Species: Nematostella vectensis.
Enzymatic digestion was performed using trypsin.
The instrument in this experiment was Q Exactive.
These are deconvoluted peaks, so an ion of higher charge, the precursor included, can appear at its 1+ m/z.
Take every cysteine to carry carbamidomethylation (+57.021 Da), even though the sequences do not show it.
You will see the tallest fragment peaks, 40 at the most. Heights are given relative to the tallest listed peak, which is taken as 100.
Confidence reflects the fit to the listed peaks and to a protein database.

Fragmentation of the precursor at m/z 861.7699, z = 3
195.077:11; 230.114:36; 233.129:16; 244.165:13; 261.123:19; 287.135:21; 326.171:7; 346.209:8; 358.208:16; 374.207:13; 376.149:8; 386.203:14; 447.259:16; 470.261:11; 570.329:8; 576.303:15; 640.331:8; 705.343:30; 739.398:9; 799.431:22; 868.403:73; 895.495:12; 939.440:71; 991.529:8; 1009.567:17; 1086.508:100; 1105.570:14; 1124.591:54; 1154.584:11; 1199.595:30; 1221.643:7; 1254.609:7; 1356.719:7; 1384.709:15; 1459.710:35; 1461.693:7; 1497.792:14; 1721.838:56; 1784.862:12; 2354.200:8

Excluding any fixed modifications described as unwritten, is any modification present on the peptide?
No, none to report.

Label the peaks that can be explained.
1086.508 y9, 868.403 y7, 939.440 y8, 1124.591 b11, 230.114 b2, 1459.710 y12, 1199.595 y10, 705.343 y6, 799.431 b8, 287.135 b3, 261.123 int PY, 1009.567 b10, 233.129 int PY-28, 358.208 a4, 447.259 y4, 576.303 y5, 1384.709 b13, 386.203 b4, 1497.792 b14, 374.207 int PYL, 1784.862 y15, 2354.200 y21, 376.149 int DPY, 346.209 y3, 326.171 int DPI, 1356.719 a13, 1221.643 b12

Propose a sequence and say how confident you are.
TQGVVAKDPIDPYLFAYEETQAK [high]